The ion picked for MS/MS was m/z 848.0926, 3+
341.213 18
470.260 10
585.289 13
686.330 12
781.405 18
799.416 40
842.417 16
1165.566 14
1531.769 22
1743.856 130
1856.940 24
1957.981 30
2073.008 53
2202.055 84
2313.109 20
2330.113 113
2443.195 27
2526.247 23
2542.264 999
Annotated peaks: y12 (1531.769), y14 (1743.856), y15 (1856.940), y16 (1957.981), y17 (2073.008), y18 (2202.055), y19 (2330.113), y19++ (1165.566), y20 (2443.195), b3 (341.213), b4 (470.260), b5 (585.289), b6 (686.330), b7 (799.416), y19-NH3 (2313.109), b7-H2O (781.405), parent-NH3+++ (842.417), parent (2542.264)
Candidate: VLQEDTLPDLHTK[hydroxyisobutyryl]YIVDADDR 35%

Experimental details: The sample was sourced from Mus musculus. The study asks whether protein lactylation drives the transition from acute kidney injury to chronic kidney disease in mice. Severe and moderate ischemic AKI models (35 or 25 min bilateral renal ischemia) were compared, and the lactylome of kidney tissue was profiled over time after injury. Experimental condition: material: kidney. enzyme=trypsin. Tandem mass spectra were obtained on timsTOF Pro. The software merged each recognised isotope cluster into one peak at charge 1.